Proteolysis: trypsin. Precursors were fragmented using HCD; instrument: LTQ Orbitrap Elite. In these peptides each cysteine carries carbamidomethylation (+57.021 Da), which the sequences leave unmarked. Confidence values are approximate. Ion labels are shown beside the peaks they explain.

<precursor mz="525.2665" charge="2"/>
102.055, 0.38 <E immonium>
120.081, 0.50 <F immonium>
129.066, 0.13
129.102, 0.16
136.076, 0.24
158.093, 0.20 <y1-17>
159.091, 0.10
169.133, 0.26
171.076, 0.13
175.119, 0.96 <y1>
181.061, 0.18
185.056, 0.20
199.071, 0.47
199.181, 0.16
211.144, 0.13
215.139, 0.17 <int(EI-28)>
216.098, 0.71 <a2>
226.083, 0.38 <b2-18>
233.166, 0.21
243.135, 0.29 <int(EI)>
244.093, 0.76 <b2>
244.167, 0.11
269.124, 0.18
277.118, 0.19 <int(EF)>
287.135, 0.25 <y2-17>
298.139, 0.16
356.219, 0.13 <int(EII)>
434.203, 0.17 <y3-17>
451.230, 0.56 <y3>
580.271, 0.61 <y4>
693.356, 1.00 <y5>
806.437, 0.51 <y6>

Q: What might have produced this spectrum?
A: NEIIEFER (almost certain)

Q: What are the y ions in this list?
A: y1, y3, y4, y5 and y6.

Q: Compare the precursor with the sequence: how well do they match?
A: Error -0.5 ppm vs. calculated m/z 525.2667.

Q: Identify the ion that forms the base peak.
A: The ion y5 accounts for m/z 693.356: the last 5 residues (IEFER), charge 1+.